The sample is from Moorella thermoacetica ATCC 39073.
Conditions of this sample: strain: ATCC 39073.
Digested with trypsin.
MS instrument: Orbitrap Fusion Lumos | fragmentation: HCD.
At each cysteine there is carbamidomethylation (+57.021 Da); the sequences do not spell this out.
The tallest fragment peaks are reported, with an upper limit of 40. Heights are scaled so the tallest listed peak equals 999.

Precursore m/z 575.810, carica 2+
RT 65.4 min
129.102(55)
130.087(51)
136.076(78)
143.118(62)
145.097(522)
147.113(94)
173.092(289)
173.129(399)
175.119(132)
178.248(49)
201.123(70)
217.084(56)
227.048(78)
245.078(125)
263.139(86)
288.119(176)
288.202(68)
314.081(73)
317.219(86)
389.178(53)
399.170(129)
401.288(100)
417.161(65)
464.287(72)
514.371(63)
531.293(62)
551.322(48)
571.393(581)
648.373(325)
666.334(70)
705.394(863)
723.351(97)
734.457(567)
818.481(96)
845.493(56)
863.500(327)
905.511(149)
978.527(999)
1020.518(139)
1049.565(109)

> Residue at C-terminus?
The residue is arginine (R).

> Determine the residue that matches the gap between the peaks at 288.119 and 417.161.
The separation is 129.042, consistent with glutamate (E) at residue mass 129.043.

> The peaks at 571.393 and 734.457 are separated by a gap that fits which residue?
It works out to 163.064, which fits tyrosine (Y) (residue mass 163.063).

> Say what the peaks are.
  136.08 Imm-Y
  145.10 a2
  173.09 b2
  175.12 y1
  217.08 int DE-CO
  245.08 int DE
  288.12 b3
  288.20 y2
  401.29 y3
  417.16 b4
  514.37 y4
  571.39 y5
  734.46 y6
  845.49 y7-H2O
  863.50 y7
  978.53 y8
  1049.57 y9

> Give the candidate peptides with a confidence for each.
#1 TADEYGLILR | secure, 99%

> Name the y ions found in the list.
y1, y2, y3, y4, y5, y6, y7, y8 and y9.